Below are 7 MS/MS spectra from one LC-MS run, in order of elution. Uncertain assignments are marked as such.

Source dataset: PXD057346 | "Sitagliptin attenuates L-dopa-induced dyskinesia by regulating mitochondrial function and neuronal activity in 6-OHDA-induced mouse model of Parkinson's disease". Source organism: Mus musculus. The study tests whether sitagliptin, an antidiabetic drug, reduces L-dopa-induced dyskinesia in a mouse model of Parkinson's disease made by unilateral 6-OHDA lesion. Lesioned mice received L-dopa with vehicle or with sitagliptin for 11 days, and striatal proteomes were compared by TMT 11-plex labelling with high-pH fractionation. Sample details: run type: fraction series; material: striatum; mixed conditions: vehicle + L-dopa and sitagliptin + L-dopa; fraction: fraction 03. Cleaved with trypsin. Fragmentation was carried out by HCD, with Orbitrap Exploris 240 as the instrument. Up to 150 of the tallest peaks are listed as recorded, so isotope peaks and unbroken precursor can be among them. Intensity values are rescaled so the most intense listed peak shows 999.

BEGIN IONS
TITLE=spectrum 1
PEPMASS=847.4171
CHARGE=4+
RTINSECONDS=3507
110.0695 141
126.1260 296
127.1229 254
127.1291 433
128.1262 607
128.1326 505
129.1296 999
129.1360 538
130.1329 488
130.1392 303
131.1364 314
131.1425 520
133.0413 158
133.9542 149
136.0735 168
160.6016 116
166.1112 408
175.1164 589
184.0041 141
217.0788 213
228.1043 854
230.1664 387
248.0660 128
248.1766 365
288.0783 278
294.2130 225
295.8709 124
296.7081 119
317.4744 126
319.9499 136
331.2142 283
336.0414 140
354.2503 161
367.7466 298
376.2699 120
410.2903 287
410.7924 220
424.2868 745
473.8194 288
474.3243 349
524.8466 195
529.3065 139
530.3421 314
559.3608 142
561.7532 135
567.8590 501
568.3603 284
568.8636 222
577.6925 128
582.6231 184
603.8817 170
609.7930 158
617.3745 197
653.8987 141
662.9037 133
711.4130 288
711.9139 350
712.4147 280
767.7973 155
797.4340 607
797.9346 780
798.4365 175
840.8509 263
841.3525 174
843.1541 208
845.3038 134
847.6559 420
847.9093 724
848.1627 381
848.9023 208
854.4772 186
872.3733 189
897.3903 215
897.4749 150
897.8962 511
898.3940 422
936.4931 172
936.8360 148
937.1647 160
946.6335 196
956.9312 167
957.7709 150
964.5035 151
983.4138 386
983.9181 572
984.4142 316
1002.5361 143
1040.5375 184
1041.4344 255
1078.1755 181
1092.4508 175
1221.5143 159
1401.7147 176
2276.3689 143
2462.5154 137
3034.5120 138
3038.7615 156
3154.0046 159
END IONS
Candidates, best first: {"(tmt)-K(tmt)FLVTSATN(deam)GDISC(cam)SEATGVQEDADRR": "40%"}
Fragment matches: 126.1260 = reporter; 127.1229 = reporter; 127.1291 = reporter; 128.1262 = reporter; 128.1326 = reporter; 129.1296 = reporter; 129.1360 = reporter; 130.1329 = reporter; 130.1392 = reporter; 131.1364 = reporter; 131.1425 = reporter; 133.0413 = immonium C(cam); 166.1112 = y2^2; 175.1164 = y1; 230.1664 = whole tag; 288.0783 = int N(deam)GD; 294.2130 = b1^2; 331.2142 = y2; 367.7466 = b2^2; 424.2868 = b3^2; 473.8194 = b4^2; 567.8590 = b6^2; 568.3603 = b6^2 isotope; 568.8636 = b6^2 2nd isotope; 653.8987 = b8^2; 711.4130 = b9^2; 711.9139 = b9^2 isotope; 712.4147 = b9^2 2nd isotope; 797.4340 = b11^2; 797.9346 = b11^2 isotope; 798.4365 = b11^2 2nd isotope; 840.8509 = y15^2; 841.3525 = y15^2 isotope; 843.1541 = parent-NH3^4; 872.3733 = y7-NH3; 897.3903 = y16^2; 946.6335 = b4; 983.4138 = y18^2; 983.9181 = y18^2 isotope; 984.4142 = y18^2 2nd isotope

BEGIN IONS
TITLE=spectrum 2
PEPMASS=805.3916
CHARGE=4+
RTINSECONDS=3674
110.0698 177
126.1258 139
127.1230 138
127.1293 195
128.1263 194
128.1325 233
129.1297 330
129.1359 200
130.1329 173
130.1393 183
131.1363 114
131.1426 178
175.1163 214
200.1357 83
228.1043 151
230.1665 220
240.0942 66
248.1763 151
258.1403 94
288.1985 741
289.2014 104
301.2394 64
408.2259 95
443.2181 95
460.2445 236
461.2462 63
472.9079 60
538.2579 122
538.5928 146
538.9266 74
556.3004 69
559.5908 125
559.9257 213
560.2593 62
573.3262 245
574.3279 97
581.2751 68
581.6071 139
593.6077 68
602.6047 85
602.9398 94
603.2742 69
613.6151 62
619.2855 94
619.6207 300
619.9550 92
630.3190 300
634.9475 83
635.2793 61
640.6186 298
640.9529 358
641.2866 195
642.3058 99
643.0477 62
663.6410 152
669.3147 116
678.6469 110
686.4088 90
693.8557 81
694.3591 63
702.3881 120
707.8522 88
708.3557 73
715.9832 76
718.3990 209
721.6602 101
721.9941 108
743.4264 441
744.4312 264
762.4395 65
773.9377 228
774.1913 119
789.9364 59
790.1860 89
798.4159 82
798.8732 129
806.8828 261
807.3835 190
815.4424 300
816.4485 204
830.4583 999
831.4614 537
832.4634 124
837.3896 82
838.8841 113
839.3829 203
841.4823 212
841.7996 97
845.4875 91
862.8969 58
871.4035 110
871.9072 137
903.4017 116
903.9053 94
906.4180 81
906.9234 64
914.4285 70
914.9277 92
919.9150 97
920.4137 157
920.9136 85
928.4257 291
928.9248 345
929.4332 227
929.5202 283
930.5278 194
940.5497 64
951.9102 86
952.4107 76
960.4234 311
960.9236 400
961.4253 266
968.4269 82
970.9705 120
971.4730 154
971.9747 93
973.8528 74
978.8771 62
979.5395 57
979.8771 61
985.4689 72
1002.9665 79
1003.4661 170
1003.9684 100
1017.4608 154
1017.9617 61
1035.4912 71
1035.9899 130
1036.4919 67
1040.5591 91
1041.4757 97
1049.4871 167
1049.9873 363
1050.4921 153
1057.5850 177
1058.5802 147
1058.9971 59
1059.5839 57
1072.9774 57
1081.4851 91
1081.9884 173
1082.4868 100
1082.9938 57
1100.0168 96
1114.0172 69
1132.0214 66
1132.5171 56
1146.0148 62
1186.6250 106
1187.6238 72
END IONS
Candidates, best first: {"(tmt)-RVTNDARENEM(ox)DENLEQVSGIIGN(deam)LR": "99%"}
Fragment matches: 126.1258 = reporter; 127.1230 = reporter; 127.1293 = reporter; 128.1263 = reporter; 128.1325 = reporter; 129.1297 = reporter; 129.1359 = reporter; 130.1329 = reporter; 130.1393 = reporter; 131.1363 = reporter; 131.1426 = reporter; 175.1163 = y1; 230.1665 = whole tag; 258.1403 = int SGI; 288.1985 = y2; 289.2014 = y2 isotope; 408.2259 = b5^2; 443.2181 = y4-NH3; 460.2445 = y4; 461.2462 = y4 isotope; 556.3004 = y5-NH3; 559.5908 = b12^3; 559.9257 = b12^3 isotope; 560.2593 = b12^3 2nd isotope; 573.3262 = y5; 574.3279 = y5 isotope; 602.6047 = b13^3; 602.9398 = b13^3 isotope; 603.2742 = b13^3 2nd isotope; 640.6186 = b14^3; 640.9529 = b14^3 isotope; 641.2866 = b14^3 2nd isotope; 686.4088 = y6; 707.8522 = b10^2; 708.3557 = b10^2 isotope; 743.4264 = y7; 744.4312 = y7 isotope; 798.4159 = b5-NH3; 815.4424 = b5; 816.4485 = b5 isotope; 830.4583 = y8; 831.4614 = y8 isotope; 832.4634 = y8 2nd isotope; 838.8841 = b12^2; 839.3829 = b12^2 isotope; 903.4017 = b13^2; 903.9053 = b13^2 isotope; 929.5202 = y9; 930.5278 = y9 isotope; 951.9102 = b14-NH3^2; 952.4107 = b14-NH3^2 isotope; 960.4234 = b14^2; 960.9236 = b14^2 isotope; 961.4253 = b14^2 2nd isotope; 1040.5591 = y10-NH3; 1057.5850 = y10; 1058.5802 = y10 isotope; 1059.5839 = y10 2nd isotope; 1072.9774 = b16-NH3^2; 1081.4851 = b16^2; 1081.9884 = b16^2 isotope; 1082.4868 = b16^2 2nd isotope; 1082.9938 = b16^2 3rd isotope; 1186.6250 = y11; 1187.6238 = y11 isotope

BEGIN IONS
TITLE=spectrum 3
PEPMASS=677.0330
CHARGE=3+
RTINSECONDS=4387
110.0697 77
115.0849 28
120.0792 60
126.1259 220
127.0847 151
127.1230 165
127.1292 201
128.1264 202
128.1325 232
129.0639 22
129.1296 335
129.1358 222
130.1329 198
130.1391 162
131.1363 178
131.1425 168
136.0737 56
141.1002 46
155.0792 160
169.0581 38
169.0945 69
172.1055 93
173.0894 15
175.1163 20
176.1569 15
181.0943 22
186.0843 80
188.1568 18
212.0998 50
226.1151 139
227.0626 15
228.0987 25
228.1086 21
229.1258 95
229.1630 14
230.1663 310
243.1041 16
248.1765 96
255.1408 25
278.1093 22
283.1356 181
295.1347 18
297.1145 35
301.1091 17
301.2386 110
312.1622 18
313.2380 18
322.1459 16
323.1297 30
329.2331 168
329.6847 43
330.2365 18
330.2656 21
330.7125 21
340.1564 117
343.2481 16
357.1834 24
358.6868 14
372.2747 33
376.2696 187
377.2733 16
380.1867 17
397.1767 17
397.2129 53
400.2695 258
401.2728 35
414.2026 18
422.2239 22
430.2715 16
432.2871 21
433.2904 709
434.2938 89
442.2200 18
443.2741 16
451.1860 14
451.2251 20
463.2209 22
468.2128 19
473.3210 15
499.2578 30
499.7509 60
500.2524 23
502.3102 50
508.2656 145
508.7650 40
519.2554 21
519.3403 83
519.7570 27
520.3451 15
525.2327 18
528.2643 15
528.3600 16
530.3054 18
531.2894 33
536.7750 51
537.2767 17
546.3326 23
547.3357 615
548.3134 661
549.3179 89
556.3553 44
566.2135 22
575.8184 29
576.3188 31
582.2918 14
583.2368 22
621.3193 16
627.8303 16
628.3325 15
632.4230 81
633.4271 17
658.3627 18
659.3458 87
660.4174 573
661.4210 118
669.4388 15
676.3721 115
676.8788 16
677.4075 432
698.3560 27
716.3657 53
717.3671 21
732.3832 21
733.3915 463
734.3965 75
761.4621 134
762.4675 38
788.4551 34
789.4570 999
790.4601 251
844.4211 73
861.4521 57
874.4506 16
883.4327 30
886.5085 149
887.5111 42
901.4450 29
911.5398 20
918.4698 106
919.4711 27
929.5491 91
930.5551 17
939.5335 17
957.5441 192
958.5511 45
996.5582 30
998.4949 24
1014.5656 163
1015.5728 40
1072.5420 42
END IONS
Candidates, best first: {"(tmt)-VAFLEPAGPGQGQN(deam)GK(tmt)": "99%"}
Fragment matches: 120.0792 = immonium F; 126.1259 = reporter; 127.0847 = int GP-CO; 127.1230 = reporter; 127.1292 = reporter; 128.1264 = reporter; 128.1325 = reporter; 129.0639 = int AG; 129.1296 = reporter; 129.1358 = reporter; 130.1329 = reporter; 130.1391 = reporter; 131.1363 = reporter; 131.1425 = reporter; 141.1002 = int PA-CO; 155.0792 = int GP; 169.0945 = int PA; 186.0843 = int GQ; 212.0998 = int GPG; 226.1151 = int PAG; 230.1663 = whole tag; 243.1041 = int GQG; 283.1356 = int PGQ; 301.1091 = int GQN(deam); 301.2386 = a1; 329.2331 = b1; 330.2365 = b1 isotope; 340.1564 = int GPGQ; 358.6868 = y5-NH3^2; 372.2747 = a2; 376.2696 = y1; 377.2733 = y1 isotope; 380.1867 = int PAGPG; 400.2695 = b2; 401.2728 = b2 isotope; 433.2904 = y2; 434.2938 = y2 isotope; 451.2251 = y7-NH3^2; 468.2128 = int PGQGQ; 499.7509 = y8-NH3^2; 500.2524 = y8-NH3^2 isotope; 508.2656 = y8^2; 508.7650 = y8^2 isotope; 519.3403 = a3; 520.3451 = a3 isotope; 528.2643 = y9-NH3^2; 530.3054 = y3-H2O; 531.2894 = y3-NH3; 536.7750 = y9^2; 537.2767 = y9^2 isotope; 547.3357 = b3; 548.3134 = y3; 549.3179 = y3 isotope; 583.2368 = int PGQGQN(deam); 632.4230 = a4; 633.4271 = a4 isotope; 658.3627 = y4-H2O; 659.3458 = y4-NH3; 660.4174 = b4; 661.4210 = b4 isotope; 716.3657 = y5-NH3; 717.3671 = y5-NH3 isotope; 733.3915 = y5; 734.3965 = y5 isotope; 761.4621 = a5; 762.4675 = a5 isotope; 789.4570 = b5; 790.4601 = b5 isotope; 844.4211 = y6-NH3; 861.4521 = y6; 886.5085 = b6; 887.5111 = b6 isotope; 901.4450 = y7-NH3; 918.4698 = y7; 919.4711 = y7 isotope; 929.5491 = a7; 930.5551 = a7 isotope; 939.5335 = b7-H2O; 957.5441 = b7; 958.5511 = b7 isotope; 996.5582 = b8-H2O; 998.4949 = y8-NH3; 1014.5656 = b8; 1015.5728 = b8 isotope; 1072.5420 = y9

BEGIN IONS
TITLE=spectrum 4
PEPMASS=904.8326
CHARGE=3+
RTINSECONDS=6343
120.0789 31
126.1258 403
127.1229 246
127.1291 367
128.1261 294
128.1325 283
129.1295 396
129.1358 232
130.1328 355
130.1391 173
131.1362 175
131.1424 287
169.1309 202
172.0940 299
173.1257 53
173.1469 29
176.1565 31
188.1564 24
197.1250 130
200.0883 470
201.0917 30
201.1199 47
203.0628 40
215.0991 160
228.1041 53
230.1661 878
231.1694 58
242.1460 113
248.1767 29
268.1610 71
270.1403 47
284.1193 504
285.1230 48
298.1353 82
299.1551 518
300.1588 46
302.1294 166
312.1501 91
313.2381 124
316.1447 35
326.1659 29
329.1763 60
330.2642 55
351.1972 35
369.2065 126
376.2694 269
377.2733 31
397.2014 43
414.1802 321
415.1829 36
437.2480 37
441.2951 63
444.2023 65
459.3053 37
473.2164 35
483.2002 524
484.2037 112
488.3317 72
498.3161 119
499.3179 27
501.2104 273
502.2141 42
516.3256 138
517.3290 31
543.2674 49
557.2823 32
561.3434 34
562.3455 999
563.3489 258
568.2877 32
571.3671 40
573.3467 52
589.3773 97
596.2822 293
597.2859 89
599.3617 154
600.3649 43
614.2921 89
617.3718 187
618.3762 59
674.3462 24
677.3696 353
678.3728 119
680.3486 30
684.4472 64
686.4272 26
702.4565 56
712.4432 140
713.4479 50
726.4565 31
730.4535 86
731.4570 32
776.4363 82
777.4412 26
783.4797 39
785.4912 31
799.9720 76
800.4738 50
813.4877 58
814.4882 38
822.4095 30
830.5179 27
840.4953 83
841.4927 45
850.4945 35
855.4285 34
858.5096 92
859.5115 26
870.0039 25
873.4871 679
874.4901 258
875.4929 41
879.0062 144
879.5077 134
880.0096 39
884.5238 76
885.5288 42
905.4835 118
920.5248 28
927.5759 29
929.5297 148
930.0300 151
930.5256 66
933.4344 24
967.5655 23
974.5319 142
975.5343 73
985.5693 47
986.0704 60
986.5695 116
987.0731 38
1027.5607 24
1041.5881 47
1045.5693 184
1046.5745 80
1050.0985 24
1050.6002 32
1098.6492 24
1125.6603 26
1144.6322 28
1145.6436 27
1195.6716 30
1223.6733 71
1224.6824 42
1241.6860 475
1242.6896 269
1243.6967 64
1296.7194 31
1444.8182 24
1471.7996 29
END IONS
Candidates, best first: {"(tmt)-VVDSLQLTGTK(succ)PVATPVDWK(tmt)": "35%"}
Fragment matches: 126.1258 = reporter; 127.1229 = reporter; 127.1291 = reporter; 128.1261 = reporter; 128.1325 = reporter; 129.1295 = reporter; 129.1358 = reporter; 130.1328 = reporter; 130.1391 = reporter; 131.1362 = reporter; 131.1424 = reporter; 230.1661 = whole tag; 231.1694 = whole tag isotope; 268.1610 = int PVA; 270.1403 = int ATP; 284.1193 = int VDS-H2O; 285.1230 = int VDS-H2O isotope; 298.1353 = int DSL-H2O; 302.1294 = int VDS; 312.1501 = int PVD; 316.1447 = int DSL; 329.1763 = int SLQ; 369.2065 = int PVAT; 376.2694 = y1; 377.2733 = y1 isotope; 437.2480 = y5^2; 444.2023 = int DSLQ; 562.3455 = y2; 563.3489 = y2 isotope; 677.3696 = y3; 678.3728 = y3 isotope; 776.4363 = y4; 777.4412 = y4 isotope; 873.4871 = y5; 874.4901 = y5 isotope; 875.4929 = y5 2nd isotope; 974.5319 = y6; 975.5343 = y6 isotope; 1027.5607 = y7-H2O; 1045.5693 = y7; 1046.5745 = y7 isotope; 1144.6322 = y8; 1145.6436 = y8 isotope; 1223.6733 = y9-H2O; 1224.6824 = y9-H2O isotope; 1241.6860 = y9; 1242.6896 = y9 isotope; 1243.6967 = y9 2nd isotope; 1471.7996 = b11

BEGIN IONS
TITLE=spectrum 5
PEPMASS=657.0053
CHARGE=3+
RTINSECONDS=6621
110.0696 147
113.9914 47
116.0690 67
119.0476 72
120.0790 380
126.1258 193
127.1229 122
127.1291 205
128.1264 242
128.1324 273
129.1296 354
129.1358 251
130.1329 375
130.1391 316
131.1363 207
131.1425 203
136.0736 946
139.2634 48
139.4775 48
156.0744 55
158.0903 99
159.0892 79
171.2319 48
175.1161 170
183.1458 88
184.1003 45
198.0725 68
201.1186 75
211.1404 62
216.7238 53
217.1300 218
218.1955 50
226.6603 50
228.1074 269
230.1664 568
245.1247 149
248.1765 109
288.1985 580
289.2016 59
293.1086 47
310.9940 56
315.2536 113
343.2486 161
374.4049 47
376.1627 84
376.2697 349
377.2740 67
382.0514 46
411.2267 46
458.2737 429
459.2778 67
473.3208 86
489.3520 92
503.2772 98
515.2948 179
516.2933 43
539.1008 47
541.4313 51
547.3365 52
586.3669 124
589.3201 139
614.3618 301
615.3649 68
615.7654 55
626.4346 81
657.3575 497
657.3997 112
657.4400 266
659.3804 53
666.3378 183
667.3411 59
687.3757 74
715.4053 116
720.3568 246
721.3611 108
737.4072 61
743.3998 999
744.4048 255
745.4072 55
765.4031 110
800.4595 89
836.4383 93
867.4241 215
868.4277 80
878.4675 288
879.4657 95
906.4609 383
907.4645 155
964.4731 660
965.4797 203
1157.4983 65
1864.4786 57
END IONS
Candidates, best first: {"(tmt)-IN(deam)GVEYVPFMSVDLR": "99%"}
Fragment matches: 120.0790 = immonium F; 126.1258 = reporter; 127.1229 = reporter; 127.1291 = reporter; 128.1264 = reporter; 128.1324 = reporter; 129.1296 = reporter; 129.1358 = reporter; 130.1329 = reporter; 130.1391 = reporter; 131.1363 = reporter; 131.1425 = reporter; 136.0736 = immonium Y; 158.0903 = y1-NH3; 175.1161 = y1; 217.1300 = int PF-CO; 230.1664 = whole tag; 245.1247 = int PF; 288.1985 = y2; 289.2016 = y2 isotope; 293.1086 = int EY; 315.2536 = a1; 343.2486 = b1; 376.1627 = int PFM; 458.2737 = b2; 459.2778 = b2 isotope; 515.2948 = b3; 516.2933 = b3 isotope; 586.3669 = a4; 589.3201 = y5; 614.3618 = b4; 615.3649 = b4 isotope; 715.4053 = a5; 720.3568 = y6; 721.3611 = y6 isotope; 743.3998 = b5; 744.4048 = b5 isotope; 745.4072 = b5 2nd isotope; 867.4241 = y7; 868.4277 = y7 isotope; 878.4675 = a6; 879.4657 = a6 isotope; 906.4609 = b6; 907.4645 = b6 isotope; 964.4731 = y8; 965.4797 = y8 isotope

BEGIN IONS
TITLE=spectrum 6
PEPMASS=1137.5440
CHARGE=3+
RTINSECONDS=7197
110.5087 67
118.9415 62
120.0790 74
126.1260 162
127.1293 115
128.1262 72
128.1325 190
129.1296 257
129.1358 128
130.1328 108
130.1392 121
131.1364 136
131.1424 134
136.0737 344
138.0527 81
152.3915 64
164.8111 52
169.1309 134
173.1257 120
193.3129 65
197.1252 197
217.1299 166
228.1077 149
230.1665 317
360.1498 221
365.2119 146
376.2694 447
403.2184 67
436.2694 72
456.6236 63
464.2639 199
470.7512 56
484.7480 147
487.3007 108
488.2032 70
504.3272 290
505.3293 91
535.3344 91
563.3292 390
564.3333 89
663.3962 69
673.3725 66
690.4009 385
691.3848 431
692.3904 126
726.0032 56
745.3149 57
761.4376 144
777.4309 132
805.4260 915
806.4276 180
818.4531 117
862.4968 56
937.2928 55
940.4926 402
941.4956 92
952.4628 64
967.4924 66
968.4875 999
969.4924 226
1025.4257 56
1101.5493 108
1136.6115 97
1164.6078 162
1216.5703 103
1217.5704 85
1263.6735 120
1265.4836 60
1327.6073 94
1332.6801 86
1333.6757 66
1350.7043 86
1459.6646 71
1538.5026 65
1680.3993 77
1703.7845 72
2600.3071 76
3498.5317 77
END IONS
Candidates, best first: {"(tmt)-SFVQNYPVVSIEDPFDQDD(-h2o)WGAWQK(tmt)": "80%", "(tmt)-SFVQNYPVVSIEDPFDQD(-h2o)DWGAWQK(tmt)": "5%"}
Positional isomers that this scan does not fully resolve.
Fragment matches (best match): 120.0790 = immonium F; 126.1260 = reporter; 127.1293 = reporter; 128.1262 = reporter; 128.1325 = reporter; 129.1296 = reporter; 129.1358 = reporter; 130.1328 = reporter; 130.1392 = reporter; 131.1364 = reporter; 131.1424 = reporter; 136.0737 = immonium Y; 169.1309 = int PV-CO; 197.1252 = int PV; 230.1665 = whole tag; 360.1498 = int DPF; 376.2694 = y1; 436.2694 = a2; 464.2639 = b2; 487.3007 = y2-NH3; 488.2032 = int PFDQ; 504.3272 = y2; 505.3293 = y2 isotope; 535.3344 = a3; 563.3292 = b3; 564.3333 = b3 isotope; 663.3962 = a4; 673.3725 = b4-H2O; 690.4009 = y3; 691.3848 = b4; 692.3904 = b4 isotope; 761.4376 = y4; 777.4309 = a5; 805.4260 = b5; 806.4276 = b5 isotope; 818.4531 = y5; 940.4926 = a6; 941.4956 = a6 isotope; 968.4875 = b6; 969.4924 = b6 isotope; 1101.5493 = y7; 1136.6115 = a8; 1164.6078 = b8; 1216.5703 = y8; 1217.5704 = y8 isotope; 1263.6735 = b9; 1327.6073 = y9-NH3; 1350.7043 = b10; 1459.6646 = y10; 1703.7845 = y12

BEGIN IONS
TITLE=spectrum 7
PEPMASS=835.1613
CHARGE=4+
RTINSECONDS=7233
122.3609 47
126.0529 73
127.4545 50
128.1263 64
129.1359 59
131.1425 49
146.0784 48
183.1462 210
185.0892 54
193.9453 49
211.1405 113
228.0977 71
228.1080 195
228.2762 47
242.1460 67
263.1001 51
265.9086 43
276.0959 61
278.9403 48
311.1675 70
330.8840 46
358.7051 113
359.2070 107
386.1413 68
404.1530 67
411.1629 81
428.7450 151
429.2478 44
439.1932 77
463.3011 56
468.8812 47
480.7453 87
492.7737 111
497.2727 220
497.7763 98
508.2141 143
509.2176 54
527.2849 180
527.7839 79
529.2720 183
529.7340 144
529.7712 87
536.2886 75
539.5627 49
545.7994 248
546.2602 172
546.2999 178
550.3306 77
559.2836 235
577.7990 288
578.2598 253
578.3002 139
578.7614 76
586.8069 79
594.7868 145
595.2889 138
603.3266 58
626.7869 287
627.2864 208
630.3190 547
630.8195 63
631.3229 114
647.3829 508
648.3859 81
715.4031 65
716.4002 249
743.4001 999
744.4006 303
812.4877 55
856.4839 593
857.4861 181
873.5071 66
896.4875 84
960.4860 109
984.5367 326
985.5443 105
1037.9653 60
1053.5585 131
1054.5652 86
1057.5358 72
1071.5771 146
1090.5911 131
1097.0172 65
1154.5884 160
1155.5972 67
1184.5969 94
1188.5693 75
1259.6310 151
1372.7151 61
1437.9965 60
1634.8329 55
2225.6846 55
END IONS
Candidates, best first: {"(tmt)-EAEALLQSMGLTTDSPIVPPPM(ox)S(ph)PSSK(tmt)": "95%"}
Fragment matches: 128.1263 = reporter; 129.1359 = reporter; 131.1425 = reporter; 183.1462 = int PI-CO; 185.0892 = int SP; 211.1405 = int PI; 242.1460 = int LQ; 276.0959 = int SMG; 358.7051 = y5-H3PO4^2; 359.2070 = y5-H3PO4^2 isotope; 404.1530 = int QSMG; 439.1932 = int PPPM(ox); 463.3011 = y2; 480.7453 = y7-H3PO4^2; 529.2720 = y8-H3PO4^2; 529.7340 = y7^2; 529.7712 = y8-H3PO4^2 isotope; 546.2602 = y8-CH4SO^2; 550.3306 = y3; 559.2836 = b3; 577.7990 = y9-H3PO4^2; 578.2598 = y8^2; 578.3002 = y9-H3PO4^2 isotope; 578.7614 = y8^2 isotope; 594.7868 = y9-CH4SO^2; 595.2889 = y9-CH4SO^2 isotope; 626.7869 = y9^2; 627.2864 = y9^2 isotope; 630.3190 = b4; 631.3229 = b4 isotope; 647.3829 = y4; 648.3859 = y4 isotope; 715.4031 = a5; 716.4002 = y5-H3PO4; 743.4001 = b5; 744.4006 = b5 isotope; 856.4839 = b6; 857.4861 = b6 isotope; 960.4860 = y7-H3PO4; 984.5367 = b7; 985.5443 = b7 isotope; 1053.5585 = b8-H2O; 1054.5652 = b8-H2O isotope; 1057.5358 = y8-H3PO4; 1071.5771 = b8; 1154.5884 = y9-H3PO4; 1155.5972 = y9-H3PO4 isotope; 1184.5969 = b9-H2O; 1188.5693 = y9-CH4SO; 1259.6310 = b10; 1372.7151 = b11